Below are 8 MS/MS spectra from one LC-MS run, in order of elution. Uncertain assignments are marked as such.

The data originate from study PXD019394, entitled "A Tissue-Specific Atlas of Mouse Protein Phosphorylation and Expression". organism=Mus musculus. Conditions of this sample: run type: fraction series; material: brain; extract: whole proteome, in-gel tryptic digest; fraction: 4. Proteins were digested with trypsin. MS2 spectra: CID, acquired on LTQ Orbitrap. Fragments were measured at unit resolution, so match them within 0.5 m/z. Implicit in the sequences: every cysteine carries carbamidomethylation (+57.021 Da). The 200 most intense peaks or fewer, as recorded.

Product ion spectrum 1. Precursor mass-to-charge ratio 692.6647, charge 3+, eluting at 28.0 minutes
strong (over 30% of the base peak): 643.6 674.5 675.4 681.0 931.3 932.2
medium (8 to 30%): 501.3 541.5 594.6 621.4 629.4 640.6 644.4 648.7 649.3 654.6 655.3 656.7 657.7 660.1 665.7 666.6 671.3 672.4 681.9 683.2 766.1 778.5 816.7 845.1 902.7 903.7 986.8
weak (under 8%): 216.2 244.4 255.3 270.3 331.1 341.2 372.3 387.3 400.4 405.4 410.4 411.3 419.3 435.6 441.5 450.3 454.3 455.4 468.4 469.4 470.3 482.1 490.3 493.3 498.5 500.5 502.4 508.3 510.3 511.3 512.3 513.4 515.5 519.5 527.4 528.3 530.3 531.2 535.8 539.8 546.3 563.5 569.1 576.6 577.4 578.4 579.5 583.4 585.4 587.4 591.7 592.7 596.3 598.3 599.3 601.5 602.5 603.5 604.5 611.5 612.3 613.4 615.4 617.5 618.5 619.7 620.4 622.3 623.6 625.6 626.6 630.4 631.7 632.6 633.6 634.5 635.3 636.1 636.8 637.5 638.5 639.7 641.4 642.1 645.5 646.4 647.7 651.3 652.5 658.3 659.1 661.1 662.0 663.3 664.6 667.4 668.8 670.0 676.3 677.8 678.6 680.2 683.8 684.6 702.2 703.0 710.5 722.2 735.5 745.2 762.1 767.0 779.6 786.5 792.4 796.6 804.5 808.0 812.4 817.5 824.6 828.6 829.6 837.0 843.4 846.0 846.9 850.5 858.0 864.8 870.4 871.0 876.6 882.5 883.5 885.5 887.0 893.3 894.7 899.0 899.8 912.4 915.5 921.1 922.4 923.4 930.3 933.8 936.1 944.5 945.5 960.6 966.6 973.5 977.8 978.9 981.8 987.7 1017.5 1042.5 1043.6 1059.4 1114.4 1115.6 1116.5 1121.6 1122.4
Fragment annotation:
541.5: y10^2
766.1: y14^2
816.7: y15^2 +T
845.1: y16^2 +G
902.7: y17^2 +N(+0.98)
931.3: y18^2 +G
621.4: y18^3
216.2: b2 +NT
674.5: b7
675.4: b14^2
Shortlist:
#1 NTGN(+0.98)GTQSSM(+15.99)GSPLTRPTPR - 80%
#2 NTGNGTQ(+0.98)SSM(+15.99)GSPLTRPTPR - 10%
The fragments leave the site open.
Protein match: CLIP-associating protein 2 (Clasp2, Q8BRT1); Residues: 873-892

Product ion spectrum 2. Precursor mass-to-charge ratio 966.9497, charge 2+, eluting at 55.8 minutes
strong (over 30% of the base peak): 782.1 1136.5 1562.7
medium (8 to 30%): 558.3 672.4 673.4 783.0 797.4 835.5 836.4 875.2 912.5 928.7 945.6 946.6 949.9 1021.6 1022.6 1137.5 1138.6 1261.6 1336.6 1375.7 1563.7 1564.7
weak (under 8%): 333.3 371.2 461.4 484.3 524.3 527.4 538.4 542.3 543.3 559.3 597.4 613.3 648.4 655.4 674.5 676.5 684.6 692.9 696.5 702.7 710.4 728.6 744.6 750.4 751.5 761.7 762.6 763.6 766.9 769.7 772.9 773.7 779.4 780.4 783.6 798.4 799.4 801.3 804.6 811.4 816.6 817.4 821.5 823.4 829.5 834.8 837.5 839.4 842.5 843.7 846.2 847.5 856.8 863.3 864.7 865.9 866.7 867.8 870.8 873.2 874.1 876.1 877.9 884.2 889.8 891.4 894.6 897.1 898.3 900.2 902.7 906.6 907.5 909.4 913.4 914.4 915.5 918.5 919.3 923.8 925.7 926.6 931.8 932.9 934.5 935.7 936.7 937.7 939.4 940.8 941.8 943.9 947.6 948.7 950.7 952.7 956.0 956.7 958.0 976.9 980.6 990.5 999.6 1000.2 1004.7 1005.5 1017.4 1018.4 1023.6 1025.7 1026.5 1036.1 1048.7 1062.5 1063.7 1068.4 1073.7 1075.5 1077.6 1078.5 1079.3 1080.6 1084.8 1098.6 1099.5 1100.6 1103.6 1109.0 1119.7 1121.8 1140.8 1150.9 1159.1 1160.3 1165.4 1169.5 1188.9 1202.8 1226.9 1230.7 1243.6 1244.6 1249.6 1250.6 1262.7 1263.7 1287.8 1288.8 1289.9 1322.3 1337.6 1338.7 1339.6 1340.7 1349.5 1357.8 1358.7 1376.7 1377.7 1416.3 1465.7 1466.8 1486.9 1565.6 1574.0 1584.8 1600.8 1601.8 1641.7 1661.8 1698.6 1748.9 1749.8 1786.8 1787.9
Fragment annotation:
558.3: y5
672.4: y6 +N
835.5: y7 +Y
1021.6: y8 +W
1136.5: y9 +D
1249.6: y10 +I
1336.6: y11 +S
1562.7: y13 +PE
782.1: y13^2
875.2: y15^2 +GE
371.2: b4
597.4: b6 +PE
797.4: b8 +SI
912.5: b9 +D
1098.6: b10 +W
1261.6: b11 +Y
1375.7: b12 +N
1600.8: b14 +PQ
655.4: y6-NH3
779.4: b8-H2O
894.6: b9-H2O
1080.6: b10-H2O
1243.6: b11-H2O
1358.7: b12-NH3
559.3: y5 M+1
673.4: y6 M+1
780.4: b8-H2O M+1
798.4: b8 M+1
836.4: y7 M+1
913.4: b9 M+1
1022.6: y8 M+1
1099.5: b10 M+1
1137.5: y9 M+1
1244.6: b11-H2O M+1
1250.6: y10 M+1
1262.7: b11 M+1
1337.6: y11 M+1
1376.7: b12 M+1
1563.7: y13 M+1
1601.8: b14 M+1
Shortlist:
#1 AIGEPESIDWYNPQGEK - 99%
Explained intensity: 53%; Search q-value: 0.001; Protein match: Neural cell adhesion molecule 2 (Ncam2, O35136); Residues: 44-60

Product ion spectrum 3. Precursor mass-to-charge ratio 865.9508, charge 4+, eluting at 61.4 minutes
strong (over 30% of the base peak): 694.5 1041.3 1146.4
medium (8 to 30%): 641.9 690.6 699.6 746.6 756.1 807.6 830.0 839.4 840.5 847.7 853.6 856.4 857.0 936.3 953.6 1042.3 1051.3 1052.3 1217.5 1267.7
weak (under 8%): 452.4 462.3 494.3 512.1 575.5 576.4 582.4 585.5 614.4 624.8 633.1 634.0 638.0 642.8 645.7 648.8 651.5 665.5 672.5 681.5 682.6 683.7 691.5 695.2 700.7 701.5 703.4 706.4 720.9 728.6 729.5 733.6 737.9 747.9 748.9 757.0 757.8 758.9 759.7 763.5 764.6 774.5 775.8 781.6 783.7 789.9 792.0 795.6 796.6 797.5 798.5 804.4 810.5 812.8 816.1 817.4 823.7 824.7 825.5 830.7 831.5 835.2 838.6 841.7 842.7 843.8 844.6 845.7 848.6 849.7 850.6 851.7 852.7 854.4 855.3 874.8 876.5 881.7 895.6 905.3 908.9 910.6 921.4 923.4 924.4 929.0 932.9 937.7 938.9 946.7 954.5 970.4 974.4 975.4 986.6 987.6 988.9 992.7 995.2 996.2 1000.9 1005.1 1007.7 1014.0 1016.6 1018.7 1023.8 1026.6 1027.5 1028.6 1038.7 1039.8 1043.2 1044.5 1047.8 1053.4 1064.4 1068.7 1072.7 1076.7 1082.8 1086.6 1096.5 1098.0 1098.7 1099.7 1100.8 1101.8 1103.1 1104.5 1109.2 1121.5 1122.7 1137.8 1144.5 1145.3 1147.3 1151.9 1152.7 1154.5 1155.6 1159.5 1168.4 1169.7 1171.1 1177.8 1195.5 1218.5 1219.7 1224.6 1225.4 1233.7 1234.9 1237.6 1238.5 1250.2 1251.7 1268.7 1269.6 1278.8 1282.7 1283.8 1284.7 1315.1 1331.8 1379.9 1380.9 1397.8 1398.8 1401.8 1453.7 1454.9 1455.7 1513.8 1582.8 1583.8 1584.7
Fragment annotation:
703.4: y5
1104.5: y9
694.5: y19^3
1146.4: y21^2 +PL
807.6: y22^3 +Q
1169.7: b11
690.6: b13^2 +PL
839.4: b8-H2O
840.5: b8-NH3
936.3: y17^2 or b9-H2O
1041.3: y19^2 or b10
841.7: b8-NH3 M+1
Shortlist:
#1 KISLGTQEPSQPLPLGDLPQASVQGSELN(+0.98)YHR - 50%
#2 KISLGTQEPSQPLPLGDLPQASVQ(+0.98)GSELNYHR - 15%
#3 KISLGTQEPSQPLPLGDLPQ(+0.98)ASVQGSELNYHR - 10%
#4 KISLGTQEPSQPLPLGDLPQASVQGSELNYHR picked at isotope +1 - 5%
Protein match: KN motif and ankyrin repeat domain-containing protein 4 (Kank4, Q6P9J5); Residues: 98-129

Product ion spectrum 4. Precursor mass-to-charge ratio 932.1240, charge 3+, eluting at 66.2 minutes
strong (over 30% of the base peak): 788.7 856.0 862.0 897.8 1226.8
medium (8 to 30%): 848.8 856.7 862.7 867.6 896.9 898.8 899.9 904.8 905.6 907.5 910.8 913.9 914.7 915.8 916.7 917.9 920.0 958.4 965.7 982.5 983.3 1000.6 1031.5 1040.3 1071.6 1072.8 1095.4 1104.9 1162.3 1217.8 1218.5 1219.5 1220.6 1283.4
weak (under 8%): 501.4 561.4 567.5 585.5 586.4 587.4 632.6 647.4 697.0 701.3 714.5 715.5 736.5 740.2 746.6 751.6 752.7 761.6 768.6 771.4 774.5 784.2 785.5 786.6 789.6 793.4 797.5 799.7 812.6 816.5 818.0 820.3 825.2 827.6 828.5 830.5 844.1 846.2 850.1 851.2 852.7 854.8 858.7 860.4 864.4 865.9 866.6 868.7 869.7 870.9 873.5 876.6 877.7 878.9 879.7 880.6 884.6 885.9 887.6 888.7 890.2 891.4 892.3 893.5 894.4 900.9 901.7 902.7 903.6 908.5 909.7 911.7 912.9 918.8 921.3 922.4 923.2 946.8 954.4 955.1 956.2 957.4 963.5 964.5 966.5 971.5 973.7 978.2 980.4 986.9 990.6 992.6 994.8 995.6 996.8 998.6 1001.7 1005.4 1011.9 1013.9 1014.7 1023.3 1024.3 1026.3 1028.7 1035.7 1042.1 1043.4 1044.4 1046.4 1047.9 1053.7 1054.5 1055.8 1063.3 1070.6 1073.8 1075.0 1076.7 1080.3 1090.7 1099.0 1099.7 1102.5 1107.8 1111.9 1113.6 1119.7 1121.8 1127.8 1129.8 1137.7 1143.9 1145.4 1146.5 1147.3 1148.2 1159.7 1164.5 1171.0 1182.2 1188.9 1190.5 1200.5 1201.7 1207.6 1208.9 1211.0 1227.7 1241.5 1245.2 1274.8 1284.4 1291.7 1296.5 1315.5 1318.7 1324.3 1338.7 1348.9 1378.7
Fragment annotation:
914.7: y9
788.7: y14^2
862.0: y15^2 +M(+15.99)
897.8: y16^2 +A
1040.3: y19^2 +DGI
1104.9: y20^2 +E
1162.3: y21^2 +D
1226.8: y22^2 +E
1283.4: y23^2 +I
856.0: y23^3
830.5: b7
1000.6: b9 +GI
1071.6: b10 +A
1217.8: y22-H2O^2
982.5: b9-H2O or y18^2
915.8: y9 M+1
1001.7: b9 M+1
Shortlist:
#1 DIIEDEDGIAM(+15.99)PHQWLEGNLPVSAK picked at isotope +1 - 95%
Explained intensity: 33%; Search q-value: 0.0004; Protein match: Diacylglycerol kinase delta (Dgkd, E9PUQ8); Residues: 224-248

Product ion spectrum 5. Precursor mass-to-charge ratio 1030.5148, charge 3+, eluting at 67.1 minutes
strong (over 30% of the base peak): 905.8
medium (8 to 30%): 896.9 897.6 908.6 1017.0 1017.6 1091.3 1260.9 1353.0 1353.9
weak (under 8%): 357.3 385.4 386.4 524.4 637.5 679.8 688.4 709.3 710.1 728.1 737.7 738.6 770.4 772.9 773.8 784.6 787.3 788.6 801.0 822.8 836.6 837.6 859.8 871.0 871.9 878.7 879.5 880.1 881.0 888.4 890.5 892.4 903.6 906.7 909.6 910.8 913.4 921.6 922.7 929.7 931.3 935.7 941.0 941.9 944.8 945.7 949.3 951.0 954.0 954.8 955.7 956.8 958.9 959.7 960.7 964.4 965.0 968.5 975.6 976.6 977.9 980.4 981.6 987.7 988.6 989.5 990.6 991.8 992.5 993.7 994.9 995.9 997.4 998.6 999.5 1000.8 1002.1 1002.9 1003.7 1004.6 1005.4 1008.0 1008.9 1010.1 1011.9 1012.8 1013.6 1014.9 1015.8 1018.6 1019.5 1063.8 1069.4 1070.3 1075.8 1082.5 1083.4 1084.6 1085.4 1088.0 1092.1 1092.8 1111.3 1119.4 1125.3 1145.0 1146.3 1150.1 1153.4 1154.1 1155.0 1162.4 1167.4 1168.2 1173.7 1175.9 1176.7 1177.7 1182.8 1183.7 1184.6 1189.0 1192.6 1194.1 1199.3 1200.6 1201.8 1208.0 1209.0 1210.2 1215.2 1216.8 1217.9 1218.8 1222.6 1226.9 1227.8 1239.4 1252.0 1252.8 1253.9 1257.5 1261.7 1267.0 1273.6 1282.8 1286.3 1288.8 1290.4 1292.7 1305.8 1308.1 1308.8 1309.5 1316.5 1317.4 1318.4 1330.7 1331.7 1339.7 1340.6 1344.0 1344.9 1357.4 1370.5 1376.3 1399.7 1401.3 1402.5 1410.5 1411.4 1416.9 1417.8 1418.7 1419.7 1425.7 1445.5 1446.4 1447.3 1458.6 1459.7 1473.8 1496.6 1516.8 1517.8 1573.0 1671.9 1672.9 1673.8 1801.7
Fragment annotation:
385.4: y3 +PLR
908.6: y8
1183.7: y10 +CD
1330.7: y11 +F
1417.8: y12 +S
1516.8: y13 +V
905.8: y16^2 +HGV
1084.6: y19^2 +NFP
1153.4: y20^2 +H
1260.9: y22^2 +SQ
1317.4: y23^2 +L
1182.8: b10
737.7: b13^2 +PHG
836.6: b15^2 +VV
1091.3: b19^2
1353.0: b24^2
1017.6: b9-H2O
386.4: y3 M+1
909.6: y8 M+1
1184.6: y10 M+1
1331.7: y11 M+1
1418.7: y12 M+1
1517.8: y13 M+1
Shortlist:
#1 VVAWLSQHNFPHGVVSFCDGLTHDPLR picked at isotope +1 - 30%
#2 VVAWLSQHN(+0.98)FPHGVVSFCDGLTHDPLR - 20%
#3 VVAWLSQ(+0.98)HNFPHGVVSFCDGLTHDPLR - 15%

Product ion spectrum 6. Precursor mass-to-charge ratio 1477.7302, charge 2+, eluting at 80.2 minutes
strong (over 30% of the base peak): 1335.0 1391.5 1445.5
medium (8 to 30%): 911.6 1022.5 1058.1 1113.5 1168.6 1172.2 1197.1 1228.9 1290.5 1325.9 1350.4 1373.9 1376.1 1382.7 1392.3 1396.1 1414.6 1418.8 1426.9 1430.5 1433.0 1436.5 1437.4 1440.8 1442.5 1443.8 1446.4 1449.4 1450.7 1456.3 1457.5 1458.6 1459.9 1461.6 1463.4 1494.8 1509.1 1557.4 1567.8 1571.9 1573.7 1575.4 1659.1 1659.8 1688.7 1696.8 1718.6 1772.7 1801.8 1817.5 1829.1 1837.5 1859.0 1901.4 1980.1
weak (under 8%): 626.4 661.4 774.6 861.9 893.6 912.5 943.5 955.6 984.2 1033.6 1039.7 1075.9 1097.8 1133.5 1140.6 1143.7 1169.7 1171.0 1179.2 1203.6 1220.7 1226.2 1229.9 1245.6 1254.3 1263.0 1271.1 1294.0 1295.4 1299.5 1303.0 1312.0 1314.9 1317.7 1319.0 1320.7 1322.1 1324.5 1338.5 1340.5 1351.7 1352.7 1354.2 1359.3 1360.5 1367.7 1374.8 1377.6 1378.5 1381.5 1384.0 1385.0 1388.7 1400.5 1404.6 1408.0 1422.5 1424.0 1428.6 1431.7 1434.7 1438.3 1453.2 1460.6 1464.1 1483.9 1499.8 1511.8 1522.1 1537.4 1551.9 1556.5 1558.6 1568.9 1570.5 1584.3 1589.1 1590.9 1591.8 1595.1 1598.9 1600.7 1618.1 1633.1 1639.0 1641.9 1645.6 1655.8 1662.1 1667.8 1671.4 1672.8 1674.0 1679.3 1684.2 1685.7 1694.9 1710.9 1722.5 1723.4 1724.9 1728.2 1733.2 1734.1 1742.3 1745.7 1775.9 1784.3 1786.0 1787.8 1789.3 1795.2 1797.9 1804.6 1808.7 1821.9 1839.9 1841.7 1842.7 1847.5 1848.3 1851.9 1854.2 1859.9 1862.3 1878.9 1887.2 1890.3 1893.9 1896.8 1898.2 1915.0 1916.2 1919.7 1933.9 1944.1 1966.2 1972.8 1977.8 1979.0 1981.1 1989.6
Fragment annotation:
661.4: y6
774.6: y7 +L
1039.7: y9 +QH
1168.6: y10 +E
1659.1: y14
1859.0: y16 +SL
1172.2: y21^2
1228.9: y22^2 +L
1335.0: y24^2 +PD
1391.5: y25^2 +I
1571.9: b15
1786.0: b17 +TL
1915.0: b18 +E
911.6: y8 or b9
1169.7: y10 M+1
1859.9: y16 M+1
Shortlist:
#1 GDIPDLTQAPSSLM(+15.99)ETLEQHLNTLEGK picked at isotope +1 - 50%
#2 GDIPDLTQAPSSLM(+15.99)ETLEQHLN(+0.98)TLEGK - 45%
The extra dalton could be deamidation or an isotope peak.
Protein match: Clathrin coat assembly protein AP180 (Snap91, Q61548); Residues: 262-288

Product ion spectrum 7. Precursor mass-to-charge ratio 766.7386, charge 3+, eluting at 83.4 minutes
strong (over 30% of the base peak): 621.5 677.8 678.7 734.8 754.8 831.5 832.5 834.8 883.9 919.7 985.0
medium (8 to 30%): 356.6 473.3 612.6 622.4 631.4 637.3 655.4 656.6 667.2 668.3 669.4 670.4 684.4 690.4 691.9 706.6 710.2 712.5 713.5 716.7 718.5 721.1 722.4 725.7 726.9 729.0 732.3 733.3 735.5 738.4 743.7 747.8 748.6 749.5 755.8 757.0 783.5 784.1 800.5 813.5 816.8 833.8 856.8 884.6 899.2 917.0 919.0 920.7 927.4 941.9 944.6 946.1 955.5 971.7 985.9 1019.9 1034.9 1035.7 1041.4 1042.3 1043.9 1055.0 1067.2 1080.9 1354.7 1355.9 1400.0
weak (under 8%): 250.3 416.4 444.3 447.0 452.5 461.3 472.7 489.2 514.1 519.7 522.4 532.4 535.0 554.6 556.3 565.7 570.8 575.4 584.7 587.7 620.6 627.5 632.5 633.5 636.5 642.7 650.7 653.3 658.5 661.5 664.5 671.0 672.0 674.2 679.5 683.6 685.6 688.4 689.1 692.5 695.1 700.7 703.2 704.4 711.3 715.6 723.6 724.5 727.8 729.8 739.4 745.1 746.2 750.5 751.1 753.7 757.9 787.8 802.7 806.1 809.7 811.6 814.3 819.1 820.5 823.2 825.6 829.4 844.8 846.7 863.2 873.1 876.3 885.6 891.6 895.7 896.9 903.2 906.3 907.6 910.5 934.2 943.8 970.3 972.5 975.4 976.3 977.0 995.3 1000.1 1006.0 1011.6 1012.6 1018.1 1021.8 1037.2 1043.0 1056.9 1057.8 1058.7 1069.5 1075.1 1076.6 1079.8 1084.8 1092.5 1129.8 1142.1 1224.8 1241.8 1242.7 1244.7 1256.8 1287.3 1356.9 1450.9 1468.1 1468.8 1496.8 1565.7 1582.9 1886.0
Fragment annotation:
691.9: y13^2
784.1: y15^2 +LA
834.8: y16^2 +T
883.9: y17^2 +V
919.7: y18^2 +A
985.0: y19^2 +M
1041.4: y20^2 +L
461.3: b4
532.4: b5 +A
631.4: b6 +V
732.3: b7 +T
1244.7: b12
726.9: b14^2 +AH
919.0: b18^2
Shortlist:
#1 TDLMAVTLAQSLAHN(+0.98)VGIISDK - 85%
#2 TDLMAVTLAQ(+0.98)SLAHNVGIISDK - 10%
The fragments leave the site open.
Explained intensity: 14%; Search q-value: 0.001; Protein match: Disintegrin and metalloproteinase domain-containing protein 22 (Adam22, Q9R1V6); Residues: 361-382

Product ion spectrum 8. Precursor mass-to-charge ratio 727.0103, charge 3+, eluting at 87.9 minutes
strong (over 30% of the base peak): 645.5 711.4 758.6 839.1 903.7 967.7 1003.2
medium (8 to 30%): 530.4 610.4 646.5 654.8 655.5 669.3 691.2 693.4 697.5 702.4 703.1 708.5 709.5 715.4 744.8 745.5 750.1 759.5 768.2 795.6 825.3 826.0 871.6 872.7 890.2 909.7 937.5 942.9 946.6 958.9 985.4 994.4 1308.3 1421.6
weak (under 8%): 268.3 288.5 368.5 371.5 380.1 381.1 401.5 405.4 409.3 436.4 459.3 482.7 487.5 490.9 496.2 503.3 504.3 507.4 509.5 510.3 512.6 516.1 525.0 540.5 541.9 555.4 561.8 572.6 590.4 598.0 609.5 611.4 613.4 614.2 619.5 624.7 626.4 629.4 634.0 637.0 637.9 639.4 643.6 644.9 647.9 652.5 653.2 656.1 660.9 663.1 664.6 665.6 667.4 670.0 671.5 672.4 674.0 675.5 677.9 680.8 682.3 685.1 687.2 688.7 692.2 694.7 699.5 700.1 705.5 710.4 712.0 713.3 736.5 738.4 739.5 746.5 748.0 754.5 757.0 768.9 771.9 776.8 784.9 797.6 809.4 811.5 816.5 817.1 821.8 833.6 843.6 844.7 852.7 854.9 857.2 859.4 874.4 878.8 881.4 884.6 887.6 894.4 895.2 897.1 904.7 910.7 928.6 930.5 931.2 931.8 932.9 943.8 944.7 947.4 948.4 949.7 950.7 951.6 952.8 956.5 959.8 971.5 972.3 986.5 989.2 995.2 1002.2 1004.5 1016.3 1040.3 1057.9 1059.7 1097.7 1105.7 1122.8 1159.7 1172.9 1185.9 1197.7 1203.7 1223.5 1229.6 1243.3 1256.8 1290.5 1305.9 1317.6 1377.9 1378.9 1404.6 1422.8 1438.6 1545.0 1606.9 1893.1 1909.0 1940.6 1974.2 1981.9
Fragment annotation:
401.5: y3 +LLR
530.4: y4 +E
645.5: y5 +D
758.6: y6 +I
871.6: y7 +L
942.9: y8 +A
598.0: y10^2 +D(+21.98)D
671.5: y11^2 +F
744.8: y12^2 +F
795.6: y13^2 +T
839.1: y14^2 +S
903.7: y15^2 +E
967.7: y16^2 +Q
503.3: b5
590.4: b6 +S
691.2: b7 +T
985.4: b9 +FF
1308.3: b12 +D(+21.98)DA
654.8: b12^2
1421.6: b13 +L
711.4: b13^2
768.2: b14^2 +I
825.3: b15^2 +D
890.2: b16^2 +E
946.6: b17^2 +L
610.4: b11-H2O^2
702.4: b13-H2O^2
937.5: b17-H2O^2
1003.2: y17^2 or b18^2
646.5: y5 M+1
692.2: b7 M+1
759.5: y6 M+1
872.7: y7 M+1
943.8: y8 M+1
986.5: b9 M+1
1422.8: b13 M+1
Shortlist:
#1 SSAQESTFFDDALIDELLR plus a sodium ion in place of a proton (+21.982 Da), site not determined - 90%
Protein match: Synaptojanin-1 (Synj1, Q8CHC4); Residues: 902-920